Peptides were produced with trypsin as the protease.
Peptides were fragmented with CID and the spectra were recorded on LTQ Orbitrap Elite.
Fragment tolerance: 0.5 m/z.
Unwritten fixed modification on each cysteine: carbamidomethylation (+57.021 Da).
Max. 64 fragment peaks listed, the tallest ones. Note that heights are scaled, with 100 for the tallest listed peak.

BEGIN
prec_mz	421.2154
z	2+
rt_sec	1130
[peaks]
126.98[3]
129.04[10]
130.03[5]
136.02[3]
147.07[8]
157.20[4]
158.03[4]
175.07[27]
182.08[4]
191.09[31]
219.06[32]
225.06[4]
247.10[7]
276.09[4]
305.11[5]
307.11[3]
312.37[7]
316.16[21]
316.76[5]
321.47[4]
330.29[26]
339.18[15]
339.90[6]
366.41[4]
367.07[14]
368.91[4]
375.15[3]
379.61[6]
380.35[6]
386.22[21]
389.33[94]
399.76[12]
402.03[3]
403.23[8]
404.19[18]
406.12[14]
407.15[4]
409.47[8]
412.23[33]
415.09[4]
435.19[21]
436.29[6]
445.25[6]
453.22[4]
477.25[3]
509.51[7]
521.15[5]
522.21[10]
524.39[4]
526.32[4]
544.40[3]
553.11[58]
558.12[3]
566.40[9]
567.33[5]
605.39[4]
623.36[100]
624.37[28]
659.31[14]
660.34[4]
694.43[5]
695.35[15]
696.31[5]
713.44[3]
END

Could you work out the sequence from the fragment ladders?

With m/z 421.2154 and charge 2+, the precursor has a neutral mass of 840.416 Da.

y ladder (C-terminus first), start = water + proton (19.018):
y1 147.07: +128.05 = K/Q
y2 276.09: +129.02 = E
y3 389.33: +113.24 = L/I
y4 526.32: +136.99 = H
y5 623.36: +97.04 = P
y6 694.43: +71.07 = A
Step from the last y ion to MH+: 146.99 = perhaps F, or M(+15.99)

b series, N-terminal residue first, counted from a proton (1.007):
b2 219.06: +218.05 = a mass that would fit A + F, or A + M(+15.99), or M + S
b3 316.16: +97.10 = P
b4 453.22: +137.06 = H
b5 566.40: +113.18 = L/I
b6 695.35: +128.95 = E
Remaining mass between the last b ion and MH+ - H2O: 128.06 = K/Q

Result: [146.99 Da]APHLE(K/Q), incomplete where a mass is shown. I and L are not distinguished.

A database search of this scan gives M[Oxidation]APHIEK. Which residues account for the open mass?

The gap of 146.99 is M[Oxidation], calculated 147.035.
Calculated mass 840.416 Da; observed 840.416 Da.

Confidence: 99%
Peak labels: y1-18 at 129.04 | y1 at 147.07 | a2 at 191.09 | b2 at 219.06 | y2 at 276.09 | b3 at 316.16 | y3 at 389.33 | p-18^2 at 412.23 | b4-18 at 435.19 | b4-18+i at 436.29 | b4 at 453.22 | y4 at 526.32 | b5 at 566.40 | y5-18 at 605.39 | y5 at 623.36 | y5+i at 624.37 | y6 at 694.43 | b6 at 695.35 | b6+i at 696.31